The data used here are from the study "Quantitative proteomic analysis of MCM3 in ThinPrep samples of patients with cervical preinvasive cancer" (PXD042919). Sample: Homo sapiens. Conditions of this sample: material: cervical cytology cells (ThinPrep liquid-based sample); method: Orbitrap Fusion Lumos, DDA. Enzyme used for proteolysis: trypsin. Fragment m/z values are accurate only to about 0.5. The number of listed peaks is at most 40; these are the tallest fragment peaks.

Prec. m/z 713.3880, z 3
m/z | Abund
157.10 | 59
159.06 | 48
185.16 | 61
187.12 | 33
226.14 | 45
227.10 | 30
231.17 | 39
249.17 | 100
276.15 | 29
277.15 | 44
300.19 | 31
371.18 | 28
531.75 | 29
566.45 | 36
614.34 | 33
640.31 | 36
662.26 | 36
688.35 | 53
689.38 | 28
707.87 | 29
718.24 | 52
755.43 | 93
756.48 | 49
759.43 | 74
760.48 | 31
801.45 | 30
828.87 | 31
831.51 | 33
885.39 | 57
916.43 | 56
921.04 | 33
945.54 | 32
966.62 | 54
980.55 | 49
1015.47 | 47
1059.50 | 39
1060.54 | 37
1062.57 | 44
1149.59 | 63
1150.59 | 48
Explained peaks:
| m/z | ion |
|---|---|
| 276.15 | y2 +EK |
| 688.35 | y6 |
| 759.43 | y7 +A |
| 945.54 | y8 +W |
| 1059.50 | y9 +N |
| 185.16 | b2 +LA |
| 640.31 | b6 |
| 755.43 | b7 +D |
| 980.55 | b9 +PQ |
| 371.18 | y7-H2O 2+ |
| 157.10 | a2 |
| 531.75 | b10-NH3 2+ or b10-H2O 2+ |
| 159.06 | Imm-W |
| 689.38 | y6 isotope |
| 756.48 | b7 isotope |
| 760.48 | y7 isotope |
Proposed peptide: LAVKEVDPQVNWAALVEEK (prob. 99%)
Mods: none
Calculated monoisotopic mass: 2137.1419 Da
Mass error: +0.1 ppm
Share of listed intensity explained: 42%
Bond coverage: 9 of 18
Source protein: Periplakin (PPL, O60437)
Species: Homo sapiens